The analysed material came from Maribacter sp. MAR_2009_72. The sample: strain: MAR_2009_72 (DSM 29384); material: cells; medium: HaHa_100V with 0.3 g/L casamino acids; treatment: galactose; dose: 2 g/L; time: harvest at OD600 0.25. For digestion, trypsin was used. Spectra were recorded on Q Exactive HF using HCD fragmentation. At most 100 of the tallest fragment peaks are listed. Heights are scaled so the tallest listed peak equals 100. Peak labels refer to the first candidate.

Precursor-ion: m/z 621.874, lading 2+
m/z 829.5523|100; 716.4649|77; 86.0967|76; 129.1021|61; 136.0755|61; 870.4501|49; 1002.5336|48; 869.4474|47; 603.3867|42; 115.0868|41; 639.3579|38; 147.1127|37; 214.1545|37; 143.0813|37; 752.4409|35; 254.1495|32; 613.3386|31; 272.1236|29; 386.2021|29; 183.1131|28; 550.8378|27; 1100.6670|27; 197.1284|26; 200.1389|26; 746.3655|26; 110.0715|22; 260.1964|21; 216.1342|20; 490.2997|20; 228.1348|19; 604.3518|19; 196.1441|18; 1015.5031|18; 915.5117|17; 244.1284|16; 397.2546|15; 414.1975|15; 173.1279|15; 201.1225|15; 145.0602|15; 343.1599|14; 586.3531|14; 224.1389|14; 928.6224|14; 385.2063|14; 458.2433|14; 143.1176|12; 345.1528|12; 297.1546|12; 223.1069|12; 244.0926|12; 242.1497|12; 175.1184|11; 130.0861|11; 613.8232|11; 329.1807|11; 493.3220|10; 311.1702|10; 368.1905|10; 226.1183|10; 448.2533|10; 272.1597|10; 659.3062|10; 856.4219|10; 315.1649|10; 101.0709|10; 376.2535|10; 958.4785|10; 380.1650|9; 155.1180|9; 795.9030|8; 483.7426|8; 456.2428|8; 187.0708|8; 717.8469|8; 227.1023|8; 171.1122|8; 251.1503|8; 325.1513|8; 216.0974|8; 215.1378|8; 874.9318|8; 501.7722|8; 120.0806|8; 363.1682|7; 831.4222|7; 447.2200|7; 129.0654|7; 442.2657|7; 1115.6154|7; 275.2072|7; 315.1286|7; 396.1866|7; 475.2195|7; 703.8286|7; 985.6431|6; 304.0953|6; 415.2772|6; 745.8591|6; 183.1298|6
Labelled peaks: {"829.5523": "y7", "716.4649": "y6", "86.0967": "immonium L/I", "129.1021": "y1-H2O", "603.3867": "y5", "115.0868": "a2", "147.1127": "y1", "143.0813": "b2", "272.1236": "int N(deam)GV", "386.2021": "a5", "550.8378": "y10++", "1100.6670": "y10", "490.2997": "y4", "414.1975": "b5", "343.1599": "int AN(deam)GV", "586.3531": "y11++", "928.6224": "y8", "385.2063": "int N(deam)GVI", "244.0926": "int AN(deam)G", "130.0861": "y1-NH3", "329.1807": "int INT", "493.3220": "y9++", "311.1702": "int INT-H2O", "376.2535": "y3", "442.2657": "int IINT", "275.2072": "y2", "315.1286": "b4", "396.1866": "b5-H2O", "985.6431": "y9", "415.2772": "y7++"}
Top hit: AAN(deam)GVIIINTKK
Match confidence: 99%
Alternative assignments: -
Modifications: deamidation on N3; Molecular formula: C55H99N15O17; Theoretical neutral mass: 1241.7343 Da; Cleavages seen: 11 of 11